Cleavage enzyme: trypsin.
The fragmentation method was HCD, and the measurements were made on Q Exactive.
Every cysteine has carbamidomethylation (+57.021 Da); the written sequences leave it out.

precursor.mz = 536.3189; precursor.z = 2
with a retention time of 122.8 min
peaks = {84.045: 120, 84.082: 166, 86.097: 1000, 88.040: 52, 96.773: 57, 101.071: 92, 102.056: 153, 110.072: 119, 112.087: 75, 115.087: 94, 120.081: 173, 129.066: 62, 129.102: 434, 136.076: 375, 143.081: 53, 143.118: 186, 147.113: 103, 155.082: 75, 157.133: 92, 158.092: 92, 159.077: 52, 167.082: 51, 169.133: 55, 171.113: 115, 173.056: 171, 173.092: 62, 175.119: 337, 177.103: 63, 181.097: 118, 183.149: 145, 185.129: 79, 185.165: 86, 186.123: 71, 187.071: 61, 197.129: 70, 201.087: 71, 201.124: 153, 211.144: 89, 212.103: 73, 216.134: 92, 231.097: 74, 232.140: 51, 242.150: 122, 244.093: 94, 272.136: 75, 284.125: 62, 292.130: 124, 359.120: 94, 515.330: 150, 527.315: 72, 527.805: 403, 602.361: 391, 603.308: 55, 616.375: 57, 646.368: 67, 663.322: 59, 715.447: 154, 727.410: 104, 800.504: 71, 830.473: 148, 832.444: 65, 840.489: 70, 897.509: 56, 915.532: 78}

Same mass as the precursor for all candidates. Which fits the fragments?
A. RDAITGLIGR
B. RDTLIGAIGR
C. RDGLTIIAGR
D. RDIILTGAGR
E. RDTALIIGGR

Option A: RDAITGLIGR.

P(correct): 0.99
Interpreted peaks: {"86.10": "immonium L/I", "88.04": "immonium D", "112.09": "immonium R-NH3", "158.09": "y1-NH3", "175.12": "y1", "232.14": "y2", "272.14": "b2", "515.33": "y5", "527.32": "precursor-H2O 2+", "527.81": "precursor-NH3 2+", "616.38": "y6", "727.41": "b7", "800.50": "y8", "840.49": "b8", "897.51": "b9", "915.53": "y9"}